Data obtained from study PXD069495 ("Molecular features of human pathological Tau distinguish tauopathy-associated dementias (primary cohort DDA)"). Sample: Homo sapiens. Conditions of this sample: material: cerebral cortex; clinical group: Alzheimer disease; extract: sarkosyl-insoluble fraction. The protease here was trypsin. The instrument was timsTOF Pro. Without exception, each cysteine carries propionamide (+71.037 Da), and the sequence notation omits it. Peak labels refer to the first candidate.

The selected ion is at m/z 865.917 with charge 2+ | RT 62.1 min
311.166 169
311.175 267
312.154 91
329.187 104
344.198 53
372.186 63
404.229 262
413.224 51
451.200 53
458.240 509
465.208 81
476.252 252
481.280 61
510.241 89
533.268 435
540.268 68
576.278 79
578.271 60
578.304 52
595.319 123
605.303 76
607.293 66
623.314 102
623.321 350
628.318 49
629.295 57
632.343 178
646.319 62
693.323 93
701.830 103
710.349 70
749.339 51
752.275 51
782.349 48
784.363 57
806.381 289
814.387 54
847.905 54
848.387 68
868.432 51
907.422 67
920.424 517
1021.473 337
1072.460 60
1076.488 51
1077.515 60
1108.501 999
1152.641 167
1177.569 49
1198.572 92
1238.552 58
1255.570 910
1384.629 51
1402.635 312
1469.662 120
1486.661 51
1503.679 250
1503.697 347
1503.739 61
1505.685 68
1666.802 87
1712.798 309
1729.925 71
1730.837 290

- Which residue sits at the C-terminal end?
  Arginine (R)

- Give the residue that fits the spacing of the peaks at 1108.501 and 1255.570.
  The distance between the peaks is 147.069, which fits the residue mass of phenylalanine (F), 147.068.

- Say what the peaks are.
  * 404.229 = y4
* 533.268 = y5
* 632.343 = y6
* 806.381 = y7
* 920.424 = y8
* 1021.473 = y9
* 1108.501 = y10
* 1255.570 = y11
* 1402.635 = y12
* 701.830 = y12 2+
* 1503.697 = y13
* 329.187 = b3
* 476.252 = b4
* 623.321 = b5
* 710.349 = b6
* 1198.572 = b10
* 1384.629 = b12
* 1238.552 = y11-NH3
* 1486.661 = y13-NH3
* 311.175 = b3-H2O
* 312.154 = b3-NH3
* 458.240 = b4-H2O
* 605.303 = b5-H2O
* 693.323 = b6-NH3
* 907.422 = b8-H2O

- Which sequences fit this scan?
  NITFFSTNCVEGTAR
Confidence: secure

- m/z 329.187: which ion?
  Ion b3 is the peak at m/z 329.187: the first 3 residues (NIT), charge 1+.

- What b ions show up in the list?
  b3, b4, b5, b6, b10 and b12.